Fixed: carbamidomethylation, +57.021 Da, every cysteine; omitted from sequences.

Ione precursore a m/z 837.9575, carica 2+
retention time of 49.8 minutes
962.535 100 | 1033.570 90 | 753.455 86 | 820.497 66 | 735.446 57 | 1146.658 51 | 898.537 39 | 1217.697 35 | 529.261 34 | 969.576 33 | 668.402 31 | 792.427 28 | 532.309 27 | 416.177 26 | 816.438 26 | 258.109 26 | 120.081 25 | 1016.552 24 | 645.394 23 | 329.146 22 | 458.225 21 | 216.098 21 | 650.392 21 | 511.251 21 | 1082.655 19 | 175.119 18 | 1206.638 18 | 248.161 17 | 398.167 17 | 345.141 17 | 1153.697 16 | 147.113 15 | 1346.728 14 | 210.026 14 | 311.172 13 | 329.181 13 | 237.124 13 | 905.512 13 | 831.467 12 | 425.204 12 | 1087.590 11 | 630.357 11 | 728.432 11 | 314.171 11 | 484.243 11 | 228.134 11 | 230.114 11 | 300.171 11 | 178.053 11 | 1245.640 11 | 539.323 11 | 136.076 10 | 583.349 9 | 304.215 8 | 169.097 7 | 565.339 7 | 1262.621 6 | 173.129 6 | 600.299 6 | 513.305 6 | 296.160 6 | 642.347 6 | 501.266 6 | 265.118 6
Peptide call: LSQEALAGIM[Oxidation]LGNITK
Confidence: confident
PTMs: oxidation on M10; Chemical formula: C72H127N19O24S; Calculated mass: 1673.9022 Da; Precursor error: -1.1 ppm; Backbone bonds with an ion: 11 of 15; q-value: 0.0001; From protein: Phosphate-binding protein (pstS, Q55199); Residues: 154-169; Species: Synechocystis sp.; Neutral mass: 1673.900 Da; Order taken from the database: L1-Q3, G12-I14
Matched peaks:
147.113	y1+
173.129	a2+
248.161	y2+
296.160	int EAL-H2O
311.172	b3-H2O+
314.171	int EAL
329.146	int QEA
329.181	b3+
345.141	int SQE
416.177	int SQEA
458.225	b4+
501.266	a5+
511.251	b5-H2O+
529.261	b5+
532.309	y5+
642.347	b6+
645.394	y6+
728.432	y7-CH4SO+
792.427	y7+
898.537	y9-CH4SO+
905.512	y8+
962.535	y9+
969.576	y10-CH4SO+
1016.552	y10-NH3+
1033.570	y10+
1082.655	y11-CH4SO+
1146.658	y11+
1153.697	y12-CH4SO+
1217.697	y12+
1346.728	y13+
Another precursor seems to contribute: AGTGGDEASIWAGDLVR/2 at m/z 837.91, with y1+ 175.119, b3+ 230.114, y6+ 630.357, y7+ 816.438, y10+ 1087.590

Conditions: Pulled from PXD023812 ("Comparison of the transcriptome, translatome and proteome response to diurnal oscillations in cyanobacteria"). The sample under study is from Synechocystis sp. PCC 6803 substr. GT-I. The enzyme used for digestion was trypsin. The instrument in this experiment was Q Exactive HF; ions were fragmented by HCD.